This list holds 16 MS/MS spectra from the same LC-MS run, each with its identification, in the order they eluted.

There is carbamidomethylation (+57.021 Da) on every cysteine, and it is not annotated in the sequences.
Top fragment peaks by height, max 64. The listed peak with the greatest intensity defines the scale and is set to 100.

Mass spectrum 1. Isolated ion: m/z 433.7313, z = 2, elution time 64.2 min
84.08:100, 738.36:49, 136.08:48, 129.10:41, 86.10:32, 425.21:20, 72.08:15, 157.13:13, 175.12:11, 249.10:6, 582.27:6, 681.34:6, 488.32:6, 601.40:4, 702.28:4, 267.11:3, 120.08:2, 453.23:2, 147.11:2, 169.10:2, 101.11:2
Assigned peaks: y1 at 175.12; y3 at 453.23; y4 at 582.27; y5 at 681.34; y6 at 738.36; b2-NH3 at 169.10; a1 at 101.11; prec-NH3^2+ at 425.21; V immonium at 72.08; K-NH3 immonium at 84.08; F immonium at 120.08
Possible peptides:
- KGVEMFR, 0.99

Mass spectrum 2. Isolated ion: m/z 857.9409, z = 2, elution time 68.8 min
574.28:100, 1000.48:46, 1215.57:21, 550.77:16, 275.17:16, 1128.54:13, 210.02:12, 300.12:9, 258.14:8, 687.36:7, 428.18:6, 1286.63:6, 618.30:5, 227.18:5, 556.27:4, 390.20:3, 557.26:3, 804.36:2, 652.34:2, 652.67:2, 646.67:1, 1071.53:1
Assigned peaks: y5 at 618.30; y7 at 804.36; y9 at 1000.48; y10 at 1071.53; y11 at 1128.54; y12 at 1215.57; y13 at 1286.63; b2 at 227.18
Possible peptides:
- ILTTASGAPVADNQNSR, 0.99

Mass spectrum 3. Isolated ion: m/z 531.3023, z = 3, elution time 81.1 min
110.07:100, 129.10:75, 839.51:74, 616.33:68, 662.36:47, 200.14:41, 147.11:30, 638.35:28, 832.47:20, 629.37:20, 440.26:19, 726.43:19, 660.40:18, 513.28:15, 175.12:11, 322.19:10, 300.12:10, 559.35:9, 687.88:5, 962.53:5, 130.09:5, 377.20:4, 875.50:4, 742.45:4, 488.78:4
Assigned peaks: y1 at 147.11; y6 at 616.33; y7^2+ at 377.20; b7 at 726.43; b8 at 839.51; b9^2+ at 488.78; b12^2+ at 638.35; b13^2+ at 687.88; y1-H2O at 129.10; y1-NH3 at 130.09; y2-H2O at 200.14; y9-NH3 at 962.53; int. PSD at 300.12; H immonium at 110.07
Possible peptides:
- QLRGASLLHPSDVAK, 0.90

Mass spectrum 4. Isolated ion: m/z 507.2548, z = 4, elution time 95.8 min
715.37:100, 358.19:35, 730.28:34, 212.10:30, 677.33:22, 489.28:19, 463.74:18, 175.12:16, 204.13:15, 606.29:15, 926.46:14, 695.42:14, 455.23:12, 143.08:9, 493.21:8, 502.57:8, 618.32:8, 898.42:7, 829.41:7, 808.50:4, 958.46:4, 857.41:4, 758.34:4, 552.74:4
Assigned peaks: y1 at 175.12; y4 at 489.28; y5 at 618.32; y6 at 715.37; y6^2+ at 358.19; y7 at 829.41; y8 at 926.46; y8^2+ at 463.74; b2 at 143.08; y8-NH3^2+ at 455.23; int. PN at 212.10
Possible peptides:
- AAVSFHGTLDTPNPEDAKR, 0.90

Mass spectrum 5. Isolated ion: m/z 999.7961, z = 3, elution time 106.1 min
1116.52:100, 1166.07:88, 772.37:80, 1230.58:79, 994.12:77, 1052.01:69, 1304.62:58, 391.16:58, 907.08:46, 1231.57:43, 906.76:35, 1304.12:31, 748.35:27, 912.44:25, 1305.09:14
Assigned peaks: y7 at 748.35; y14^2+ at 772.37; y19^2+ at 1052.01; y20^2+ at 1116.52; y21^2+ at 1166.07; y22^2+ at 1230.58; y23^2+ at 1304.12; y24^3+ at 912.44; b3 at 391.16; prec-NH3^3+ at 994.12; y23^2+ isotope at 1304.62
Possible peptides:
- FDQFEVETTNKDGLREPQDSNSTSPR, 0.90

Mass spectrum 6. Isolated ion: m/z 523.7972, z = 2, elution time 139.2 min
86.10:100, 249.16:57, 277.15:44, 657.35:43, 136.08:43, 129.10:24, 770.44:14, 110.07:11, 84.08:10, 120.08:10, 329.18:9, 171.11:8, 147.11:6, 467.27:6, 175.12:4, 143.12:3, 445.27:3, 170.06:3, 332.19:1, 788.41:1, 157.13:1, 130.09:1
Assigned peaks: y1 at 147.11; y3 at 332.19; y4 at 445.27; y6 at 657.35; y6^2+ at 329.18; y7 at 770.44; b2 at 277.15; y1-H2O at 129.10; y1-NH3 at 130.09; a2 at 249.16; K-NH3 immonium at 84.08; L/I immonium at 86.10; Y immonium at 136.08
Possible peptides:
- LYLPDINAK, 0.99

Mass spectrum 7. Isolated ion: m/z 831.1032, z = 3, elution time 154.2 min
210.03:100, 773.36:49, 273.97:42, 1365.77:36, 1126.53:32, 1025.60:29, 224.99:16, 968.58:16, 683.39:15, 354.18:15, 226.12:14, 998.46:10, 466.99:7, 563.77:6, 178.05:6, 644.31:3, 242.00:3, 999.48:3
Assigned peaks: y9 at 968.58; y10 at 1025.60; y14 at 1365.77; y14^2+ at 683.39; b6 at 644.31; b7 at 773.36; b9 at 998.46; b10 at 1126.53; b10^2+ at 563.77; int. PQ at 226.12; int. PQQ at 354.18
Possible peptides:
- MARDGIEPQQPGSVGPLAQIEAVK, 0.90

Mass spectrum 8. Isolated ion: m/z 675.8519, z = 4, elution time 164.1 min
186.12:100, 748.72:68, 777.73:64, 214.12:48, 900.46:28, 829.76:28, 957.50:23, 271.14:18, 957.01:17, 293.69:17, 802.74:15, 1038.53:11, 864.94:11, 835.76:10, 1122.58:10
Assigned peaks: y5^2+ at 293.69; y15^2+ at 864.94; y16^2+ at 900.46; y17^2+ at 957.01; y18^2+ at 1038.53; y20^2+ at 1122.58; y20^3+ at 748.72; y21^3+ at 777.73; y23^3+ at 829.76; b2 at 214.12; b3 at 271.14; a2 at 186.12
Possible peptides:
- NVGVSPAYLAMIESGERQPDAAIRR, 0.90

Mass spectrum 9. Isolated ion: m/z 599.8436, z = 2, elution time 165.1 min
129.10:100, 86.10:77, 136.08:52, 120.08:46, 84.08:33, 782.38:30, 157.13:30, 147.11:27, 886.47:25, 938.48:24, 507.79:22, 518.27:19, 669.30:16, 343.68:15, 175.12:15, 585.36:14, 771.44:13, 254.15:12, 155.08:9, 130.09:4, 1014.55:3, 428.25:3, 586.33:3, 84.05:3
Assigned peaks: y1 at 147.11; y5 at 585.36; y6 at 771.44; y7 at 886.47; y8 at 1014.55; y8^2+ at 507.79; b4 at 428.25; y1-H2O at 129.10; y1-NH3 at 130.09; b9-NH3^2+ at 518.27; a2 at 157.13; K-NH3 immonium at 84.08; L/I immonium at 86.10
Possible peptides:
- ALKDWPDLLK, 0.99

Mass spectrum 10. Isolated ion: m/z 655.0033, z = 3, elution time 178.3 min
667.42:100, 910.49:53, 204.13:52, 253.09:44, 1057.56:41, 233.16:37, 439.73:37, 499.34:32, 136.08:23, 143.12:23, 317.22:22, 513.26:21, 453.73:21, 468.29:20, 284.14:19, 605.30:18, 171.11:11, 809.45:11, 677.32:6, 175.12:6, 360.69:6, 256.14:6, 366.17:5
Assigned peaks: y2 at 204.13; y3 at 317.22; y7 at 809.45; y8 at 910.49; y9 at 1057.56; b2 at 253.09; b3 at 366.17; b6^2+ at 360.69; b7^2+ at 453.73; b5-H2O at 605.30; int. LG-CO at 143.12; int. LG at 171.11; int. PW-CO at 256.14; int. PW at 284.14; Y immonium at 136.08
Possible peptides:
- HDIKEPWFTDTYLLGK, 0.99

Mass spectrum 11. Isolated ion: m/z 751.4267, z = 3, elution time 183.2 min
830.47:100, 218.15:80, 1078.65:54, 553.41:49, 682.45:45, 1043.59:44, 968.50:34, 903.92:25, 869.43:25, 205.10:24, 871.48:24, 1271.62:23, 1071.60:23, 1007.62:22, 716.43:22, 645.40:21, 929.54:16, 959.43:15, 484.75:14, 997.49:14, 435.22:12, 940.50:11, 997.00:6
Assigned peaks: y6 at 645.40; y7 at 716.43; y8 at 830.47; y9 at 929.54; y10 at 1043.59; b5 at 553.41; b6 at 682.45; b9 at 1007.62; b10 at 1078.65; b18^2+ at 940.50
Possible peptides:
- KVVLIEPVEAMNVNASNALLK, 0.99

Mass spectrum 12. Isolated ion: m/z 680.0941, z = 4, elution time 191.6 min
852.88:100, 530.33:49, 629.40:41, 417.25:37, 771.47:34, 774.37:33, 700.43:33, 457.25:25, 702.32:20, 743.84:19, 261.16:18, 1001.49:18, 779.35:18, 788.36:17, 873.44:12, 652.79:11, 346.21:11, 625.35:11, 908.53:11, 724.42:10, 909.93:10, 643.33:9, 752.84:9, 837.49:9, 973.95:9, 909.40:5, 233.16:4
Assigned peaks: y3 at 346.21; y4 at 417.25; y5 at 530.33; y6 at 629.40; y7 at 700.43; y8 at 771.47; b11^2+ at 652.79; b12^2+ at 702.32; b13^2+ at 752.84; b14^2+ at 788.36; b15^2+ at 852.88; b17^2+ at 973.95; b13-H2O^2+ at 743.84; b14-H2O^2+ at 779.35
Possible peptides:
- IGHWSEEEHQAVTAELEAAVIAAQK, 0.90
Likely co-fragmented peptide: FLVQVMWPQGR, 2+, precursor 680.86. Ions: b2 at 261.16; y4 at 457.25; y5 at 643.33; y6 at 774.37; y7 at 873.44; y8 at 1001.49

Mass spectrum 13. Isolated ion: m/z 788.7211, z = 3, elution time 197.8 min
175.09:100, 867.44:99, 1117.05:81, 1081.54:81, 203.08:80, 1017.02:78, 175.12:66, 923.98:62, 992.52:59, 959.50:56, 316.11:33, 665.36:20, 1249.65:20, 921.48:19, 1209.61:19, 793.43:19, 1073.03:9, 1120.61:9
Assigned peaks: y1 at 175.12; y5 at 665.36; y6 at 793.43; y7 at 921.48; y8 at 992.52; y9 at 1120.61; y10 at 1249.65; y14^2+ at 867.44; y15^2+ at 923.98; y16^2+ at 959.50; y17^2+ at 1017.02; y18^2+ at 1081.54; y19^2+ at 1117.05; b2 at 203.08; y18-NH3^2+ at 1073.03; a2 at 175.09; int. AED at 316.11
Possible peptides:
- MAEDALNEQLEKAQQYIVDR, 0.99

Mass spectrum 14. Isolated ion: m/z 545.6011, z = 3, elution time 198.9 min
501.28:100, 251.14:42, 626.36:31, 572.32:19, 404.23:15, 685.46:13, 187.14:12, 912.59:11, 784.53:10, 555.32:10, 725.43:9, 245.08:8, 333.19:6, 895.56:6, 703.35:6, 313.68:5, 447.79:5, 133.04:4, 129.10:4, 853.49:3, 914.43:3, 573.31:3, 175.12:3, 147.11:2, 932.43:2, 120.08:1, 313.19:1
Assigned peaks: y1 at 175.12; y3 at 333.19; y4 at 404.23; y5 at 501.28; y5^2+ at 251.14; y6 at 572.32; y7 at 703.35; b8 at 932.43; b8-H2O at 914.43; a2 at 187.14; int. DE at 245.08; C(cam) immonium at 133.04
Possible peptides:
- TLCSLLDEMAPAASR, 0.90
Likely co-fragmented peptide: KGAALNAVQVAQLLIK, 3+, precursor 546.34. Ions: y1 at 147.11; b6 at 555.32; b7 at 626.36; y6 at 685.46; b8 at 725.43; y7 at 784.53; b9 at 853.49; y8 at 912.59

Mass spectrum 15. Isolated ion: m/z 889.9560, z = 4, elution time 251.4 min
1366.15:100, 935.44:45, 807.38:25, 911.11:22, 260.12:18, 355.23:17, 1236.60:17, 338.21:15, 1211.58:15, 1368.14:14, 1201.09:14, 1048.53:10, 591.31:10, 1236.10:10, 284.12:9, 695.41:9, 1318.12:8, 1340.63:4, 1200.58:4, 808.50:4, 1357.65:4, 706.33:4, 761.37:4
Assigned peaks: y4 at 591.31; y5 at 706.33; y6 at 807.38; y7 at 935.44; y8 at 1048.53; y9 at 1211.58; y10 at 1340.63; y20^2+ at 1200.58; y21^2+ at 1236.10; y23^2+ at 1366.15; y23^3+ at 911.11; b3 at 355.23; y23-NH3^2+ at 1357.65; b3-NH3 at 338.21; b7-H2O at 695.41; b8-H2O at 808.50; int. TSA at 260.12; y21^2+ isotope at 1236.60
Possible peptides:
- QILVTSALPYANGSIHLGHMLEYIQTDMWVR, 0.90

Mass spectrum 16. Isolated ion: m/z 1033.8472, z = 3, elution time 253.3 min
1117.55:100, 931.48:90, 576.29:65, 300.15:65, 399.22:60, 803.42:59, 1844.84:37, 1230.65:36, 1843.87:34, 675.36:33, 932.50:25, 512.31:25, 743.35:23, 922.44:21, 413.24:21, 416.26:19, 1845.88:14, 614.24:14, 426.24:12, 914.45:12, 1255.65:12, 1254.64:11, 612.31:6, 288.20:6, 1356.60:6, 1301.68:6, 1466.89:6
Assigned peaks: y2 at 288.20; y3 at 416.26; y4 at 576.29; y5 at 675.36; y6 at 803.42; y7 at 931.48; y8 at 1117.55; y9 at 1230.65; y10 at 1301.68; y16 at 1843.87; y16^2+ at 922.44; b3 at 300.15; b4 at 399.22; b5 at 512.31; y7-NH3 at 914.45
Possible peptides:
- AEVVLPSGGIWM(ox)PDSGDAALWQQVCQLR, 0.90

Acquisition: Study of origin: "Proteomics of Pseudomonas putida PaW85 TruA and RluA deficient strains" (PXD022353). The sample material stems from Pseudomonas putida KT2440. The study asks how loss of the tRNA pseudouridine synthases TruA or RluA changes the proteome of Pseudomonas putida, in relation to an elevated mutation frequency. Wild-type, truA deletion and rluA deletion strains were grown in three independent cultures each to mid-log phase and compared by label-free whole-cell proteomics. Recorded for this sample: strain: PaW85 (KT2440 isogenic); material: whole cells; genotype: truA deletion; medium: M9 glucose + casamino acids; time: mid-log phase. Cleaved with trypsin. What were the spectra measured on? LTQ Orbitrap XL.